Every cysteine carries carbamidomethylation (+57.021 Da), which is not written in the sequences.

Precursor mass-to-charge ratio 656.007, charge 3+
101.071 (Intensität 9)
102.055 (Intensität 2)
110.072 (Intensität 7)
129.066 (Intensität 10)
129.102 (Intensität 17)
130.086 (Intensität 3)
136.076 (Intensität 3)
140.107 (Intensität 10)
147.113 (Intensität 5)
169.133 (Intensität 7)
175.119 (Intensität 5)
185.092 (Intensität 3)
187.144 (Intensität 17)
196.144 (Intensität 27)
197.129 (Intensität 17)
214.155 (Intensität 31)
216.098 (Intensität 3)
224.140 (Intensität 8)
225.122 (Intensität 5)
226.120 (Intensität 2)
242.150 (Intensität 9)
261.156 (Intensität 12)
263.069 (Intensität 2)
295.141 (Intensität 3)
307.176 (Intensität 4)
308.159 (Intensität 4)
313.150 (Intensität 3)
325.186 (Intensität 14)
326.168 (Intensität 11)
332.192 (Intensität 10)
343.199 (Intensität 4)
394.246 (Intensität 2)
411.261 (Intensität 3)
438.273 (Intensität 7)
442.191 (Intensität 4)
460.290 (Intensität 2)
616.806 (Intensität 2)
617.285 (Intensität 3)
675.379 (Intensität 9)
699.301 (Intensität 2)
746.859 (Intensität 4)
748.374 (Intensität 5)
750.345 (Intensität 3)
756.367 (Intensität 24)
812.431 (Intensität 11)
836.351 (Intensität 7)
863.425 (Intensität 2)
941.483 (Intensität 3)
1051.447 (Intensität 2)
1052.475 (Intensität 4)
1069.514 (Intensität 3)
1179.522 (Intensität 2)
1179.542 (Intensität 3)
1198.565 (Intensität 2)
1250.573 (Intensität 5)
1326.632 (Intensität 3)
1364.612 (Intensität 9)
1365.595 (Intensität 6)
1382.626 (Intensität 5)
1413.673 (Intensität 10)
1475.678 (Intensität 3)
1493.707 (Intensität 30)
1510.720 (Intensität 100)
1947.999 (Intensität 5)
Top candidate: QITIPSQEQEHSQKANK (confidence 99%)
Formula: C82H136N26O30
Explained intensity: 63%
Bonds covered: 13 of 16
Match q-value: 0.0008
Measured neutral mass: 1964.999 Da
Order not shown by the fragments: Q1-I2, E8-Q9, S12-Q13
Annotation: 101.071: a1; 102.055: Imm-E; 110.072: Imm-H; 129.102: y1-H2O; 130.086: y1-NH3; 147.113: y1; 185.092: int. PS; 214.155: a2; 216.098: int. SQ; 224.140: b2-H2O; 225.122: b2-NH3; 242.150: b2; 261.156: y2; 295.141: int. PSQ-H2O; 313.150: int. PSQ; 325.186: b3-H2O; 326.168: b3-NH3; 332.192: y3; 343.199: b3; 438.273: b4-H2O; 442.191: int. PSQE; 460.290: y4; 675.379: y6; 746.859: y13-H2O^2; 812.431: y7; 941.483: y8; 1198.565: y10; 1326.632: y11; 1413.673: y12; 1493.707: y13-NH3; 1510.720: y13

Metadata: The proteins were cleaved with trypsin. Instrument for these spectra: Q Exactive HF.